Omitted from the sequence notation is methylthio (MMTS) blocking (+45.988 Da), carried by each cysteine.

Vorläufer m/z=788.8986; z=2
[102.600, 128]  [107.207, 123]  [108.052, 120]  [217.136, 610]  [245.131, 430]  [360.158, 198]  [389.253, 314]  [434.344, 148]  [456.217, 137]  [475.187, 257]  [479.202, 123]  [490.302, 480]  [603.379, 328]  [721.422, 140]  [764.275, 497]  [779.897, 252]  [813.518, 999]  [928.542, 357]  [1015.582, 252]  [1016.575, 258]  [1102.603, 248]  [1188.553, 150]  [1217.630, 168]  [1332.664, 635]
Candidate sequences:
#1 MLDDSSDPILTTIR (0.99)
Modifications: none; Molecular formula: C66H113N17O25S; Calculated monoisotopic mass: 1575.7814 Da; Error: +0.8 ppm; Share of listed intensity explained: 84%; Bonds covered: 9 of 13; From protein: Glycogen [starch] synthase, muscle (GYS1, P13807); Taxon: Homo sapiens; Observed mass: 1575.783 Da; Cleavage: one end was not made by the enzyme; Order taken from the database: M1-L2, P8-I9, T12-R14
Peak assignments:
389.253  y3+ +TIR
490.302  y4+ +T
603.379  y5+ +L
813.518  y7+ +PI
928.542  y8+ +D
1015.582  y9+ +S
1102.603  y10+ +S
1217.630  y11+ +D
1332.664  y12+ +D
245.131  b2+ +ML
360.158  b3+ +D
475.187  b4+ +D
764.275  b7+ +SSD
1188.553  b11+
217.136  a2+
779.897  precursor-H2O++

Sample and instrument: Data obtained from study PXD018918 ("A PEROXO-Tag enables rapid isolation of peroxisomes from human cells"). Biological source: Homo sapiens. Sample details: strain: HEK293T; material: whole-cell lysate; extract: none (whole-cell digest); pool: Control-PEROXO and HA-PEROXO cells combined, high pH fractionated. Proteolysis was carried out with trypsin. The mass spectrometer was Q Exactive HF-X.